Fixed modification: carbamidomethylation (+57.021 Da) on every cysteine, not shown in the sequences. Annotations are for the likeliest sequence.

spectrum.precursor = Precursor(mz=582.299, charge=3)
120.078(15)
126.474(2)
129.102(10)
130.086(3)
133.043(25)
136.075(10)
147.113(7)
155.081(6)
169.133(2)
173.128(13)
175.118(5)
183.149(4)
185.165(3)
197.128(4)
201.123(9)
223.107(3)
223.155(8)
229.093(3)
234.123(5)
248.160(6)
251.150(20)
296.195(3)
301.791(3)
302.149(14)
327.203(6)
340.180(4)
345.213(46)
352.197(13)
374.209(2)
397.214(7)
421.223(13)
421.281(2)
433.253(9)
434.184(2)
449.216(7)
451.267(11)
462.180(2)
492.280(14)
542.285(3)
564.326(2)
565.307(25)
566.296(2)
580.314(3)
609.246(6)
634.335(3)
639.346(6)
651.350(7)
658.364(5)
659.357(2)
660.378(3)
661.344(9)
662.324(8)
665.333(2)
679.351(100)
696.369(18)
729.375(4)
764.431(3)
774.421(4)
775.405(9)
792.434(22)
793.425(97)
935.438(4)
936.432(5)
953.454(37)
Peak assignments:
  679.351 b6
  793.425 y7
  345.213 y3
  953.454 y8
  133.043 C(cam) immonium
  565.307 b5
  792.434 b7
  251.150 b2
  696.369 y6
  302.149 internal-PGF
  492.280 y4
  173.128 internal-TV-CO
  352.197 b3
  451.267 b4
  129.102 y1-H2O
  775.405 b7-NH3
  201.123 internal-TV
  661.344 b6-H2O
  433.253 b4-H2O
  662.324 b6-NH3
  223.155 a2
  397.214 y7 2+
  147.113 y1
  449.216 internal-PGFF
  155.081 internal-PG
  248.160 y2
  639.346 y5
  327.203 y3-H2O
  936.432 y8-NH3
  935.438 b8-NH3
  774.421 b7-H2O
  340.180 b6 2+
  130.086 y1-NH3
  229.093 internal-NN
  462.180 internal-CPGF
Candidate: HITVNNICPGFFPTK (0.99)
Formula: C80H121N21O21S
Monoisotopic mass: 1743.8767 Da
Share of listed intensity explained: 82%
Bonds covered: 13 of 14
Observed mass: 1743.875 Da

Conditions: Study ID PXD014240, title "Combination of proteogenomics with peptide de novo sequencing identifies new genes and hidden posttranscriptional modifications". Sample: Sordaria macrospora. The sample: strain: R19027 (wild type); genotype: wild type; genome: PRJNA391581; material: mycelium; time: 7 days; medium: BMM liquid medium; method: trypsin digestion, pH 8. Peptides were produced with trypsin as the protease.